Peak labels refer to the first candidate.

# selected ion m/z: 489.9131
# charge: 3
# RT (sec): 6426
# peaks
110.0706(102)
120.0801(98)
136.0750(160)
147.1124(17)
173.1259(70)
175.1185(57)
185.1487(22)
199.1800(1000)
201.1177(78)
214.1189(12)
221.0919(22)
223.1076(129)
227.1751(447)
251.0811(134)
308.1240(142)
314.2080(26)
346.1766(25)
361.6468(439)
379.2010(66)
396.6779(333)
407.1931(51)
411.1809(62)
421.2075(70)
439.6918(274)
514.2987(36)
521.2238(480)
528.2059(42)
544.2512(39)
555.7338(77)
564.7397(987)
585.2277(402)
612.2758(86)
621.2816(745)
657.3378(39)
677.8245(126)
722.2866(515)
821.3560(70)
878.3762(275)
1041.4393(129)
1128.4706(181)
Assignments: y1+ +R at 175.1185, y4+ +C(mmts)GF at 528.2059, y5+ +G at 585.2277, y6+ +H at 722.2866, y6++ at 361.6468, y7+ +V at 821.3560, y7++ at 411.1809, y8+ +G at 878.3762, y8++ at 439.6918, y9+ +Y at 1041.4393, y9++ at 521.2238, y10+ +S at 1128.4706, y10++ at 564.7397, y11++ +I at 621.2816, y12++ +L at 677.8245, b2+ +LL at 227.1751, y10-H2O++ at 555.7338, y11-H2O++ at 612.2758, a2+ at 199.1800, internal YG at 221.0919, internal SYG at 308.1240, internal LIS at 314.2080, internal SYGV at 407.1931, internal ISYG at 421.2075, imm(H) at 110.0706, imm(F) at 120.0801, imm(Y) at 136.0750
Leading candidate: LLISYGVHGC(mmts)GFR
Conf.: confident
Modifications: methylthio (MMTS) blocking on C10; Molecular formula: C66H102N18O16S2; Precursor mass error: +0.8 ppm; Share of listed intensity explained: 88%; Source protein: LLGL domain-containing protein (HPBE_LOCUS19016, A0A183GAH0); Location: 200-212; Protein's organism: Heligmosomoides polygyrus

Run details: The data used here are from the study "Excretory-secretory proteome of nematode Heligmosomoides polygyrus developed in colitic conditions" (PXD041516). Sample: Heligmosomoides polygyrus bakeri. Conditions of this sample: material: excretory-secretory products; time: L4 stage (6 days post infection). Digestion: trypsin. Mass spectrometer: LTQ Orbitrap Elite.